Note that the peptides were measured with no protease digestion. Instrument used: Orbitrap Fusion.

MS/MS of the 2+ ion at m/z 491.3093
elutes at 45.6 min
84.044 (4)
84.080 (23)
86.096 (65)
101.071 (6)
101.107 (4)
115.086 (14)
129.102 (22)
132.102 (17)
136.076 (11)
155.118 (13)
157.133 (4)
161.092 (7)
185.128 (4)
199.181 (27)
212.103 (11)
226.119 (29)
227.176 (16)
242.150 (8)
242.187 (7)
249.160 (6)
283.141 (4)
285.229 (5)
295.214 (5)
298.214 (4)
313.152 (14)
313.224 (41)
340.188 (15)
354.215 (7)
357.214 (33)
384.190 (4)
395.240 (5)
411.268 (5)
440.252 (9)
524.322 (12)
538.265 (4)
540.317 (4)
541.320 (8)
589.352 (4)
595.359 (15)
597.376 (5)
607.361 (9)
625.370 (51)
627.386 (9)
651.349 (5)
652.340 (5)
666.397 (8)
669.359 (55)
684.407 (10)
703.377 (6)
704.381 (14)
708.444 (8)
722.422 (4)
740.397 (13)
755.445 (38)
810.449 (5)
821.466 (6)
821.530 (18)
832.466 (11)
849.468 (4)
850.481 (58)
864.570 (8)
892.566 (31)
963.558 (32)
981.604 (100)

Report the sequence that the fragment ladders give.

The precursor, m/z 491.3093 with charge state 2+, has neutral mass 980.604 Da.

y series, C-terminal residue first, counted from water plus a proton (19.018):
y2 161.092: +142.074 = a mass that would fit A + A
y ion 627.386: +466.294 = a gap, not read here
y ion 684.407: +57.021 = G
y ion 755.445: +71.038 = A
Between the last y ion and the whole peptide (MH+): 226.17 = a mass that would fit L/I + L/I

b series read N-terminus first; origin at a proton (1.007):
b2 227.176: +226.169 = a mass that would fit L/I + L/I
b3 298.214: +71.038 = A
b ion 708.444: +410.230 = a gap, not read here
b ion 821.530: +113.086 = L/I
b ion 892.566: +71.036 = A
From the last b ion up to MH+ less water: 71.03 = A

Between the cleavages of b 708.444 and y 627.386, by the precursor mass: 353.21 = a gap, not read here

Reading, N- to C-terminus: (226.169 Da)AG(353.21 Da)LAA (unresolved stretches are given as masses). Read L as L or I.

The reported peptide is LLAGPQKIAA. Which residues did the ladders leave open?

Gap 226.169 -> LL (226.168)
Gap 353.21 -> PQK (353.206)
Its calculated mass is 980.602 Da, and the precursor gives 980.604.

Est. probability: 0.99
Fragment ions:
* 84.04 = immonium Q-NH3
* 84.08 = immonium K-NH3
* 86.10 = immonium L/I
* 101.07 = immonium Q
* 101.11 = immonium K
* 161.09 = y2+
* 199.18 = a2+
* 226.12 = internal-AGP
* 227.18 = b2+
* 242.15 = internal-LAG
* 283.14 = internal-GPQ
* 298.21 = b3+
* 354.22 = internal-PQK
* 411.27 = b8++
* 627.39 = y6+
* 684.41 = y7+
* 708.44 = b7+
* 755.45 = y8+
* 821.53 = b8+
* 864.57 = a9+
* 892.57 = b9+
Likely interfering peptide: KIAPNTPQL (2+, m/z 491.29): y1+ 132.10, b2+ 242.19, b3+ 313.22, y3+ 357.21, b5+ 524.32, b6+ 625.37, y6+ 669.36, b7+ 722.42, y7+ 740.40, b8+ 850.48